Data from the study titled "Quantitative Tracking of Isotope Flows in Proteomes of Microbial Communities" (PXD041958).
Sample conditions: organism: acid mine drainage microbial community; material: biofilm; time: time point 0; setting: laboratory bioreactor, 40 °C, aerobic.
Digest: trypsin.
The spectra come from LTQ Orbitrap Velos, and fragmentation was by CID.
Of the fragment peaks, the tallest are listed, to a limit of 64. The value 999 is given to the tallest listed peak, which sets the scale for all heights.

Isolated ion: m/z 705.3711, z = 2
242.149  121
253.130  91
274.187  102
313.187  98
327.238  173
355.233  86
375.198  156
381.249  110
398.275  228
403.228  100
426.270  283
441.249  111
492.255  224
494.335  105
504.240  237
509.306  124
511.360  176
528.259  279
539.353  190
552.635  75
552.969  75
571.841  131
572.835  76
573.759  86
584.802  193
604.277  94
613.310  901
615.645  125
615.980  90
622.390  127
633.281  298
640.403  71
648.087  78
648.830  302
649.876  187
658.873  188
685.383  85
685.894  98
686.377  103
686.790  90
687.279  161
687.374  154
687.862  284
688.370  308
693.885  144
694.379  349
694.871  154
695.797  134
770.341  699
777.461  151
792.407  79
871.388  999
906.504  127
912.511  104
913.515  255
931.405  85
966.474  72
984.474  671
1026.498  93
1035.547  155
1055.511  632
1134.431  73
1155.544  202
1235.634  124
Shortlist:
1. LAGLALTHEEAER (firm)
Modifications: none | Calculated mass: 1408.7310 Da | Precursor mass error: -2.4 ppm | Share of listed intensity explained: 59% | Backbone bonds with an ion: 11 of 12 | Neutral mass: 1408.728 Da | Residues whose order the peaks leave open: A11-E12
Marked peaks: 375.20 is y3, 504.24 is y4, 633.28 is y5, 770.34 is y6, 871.39 is y7, 984.47 is y8, 1055.51 is y9, 528.26 is y9^2, 584.80 is y10^2, 613.31 is y11^2, 648.83 is y12^2, 242.15 is b3, 355.23 is b4, 426.27 is b5, 539.35 is b6, 640.40 is b7, 777.46 is b8, 906.50 is b9, 1035.55 is b10, 1235.63 is b12, 622.39 is b7-H2O, 327.24 is a4, 398.28 is a5, 511.36 is a6, 313.19 is internal AGLA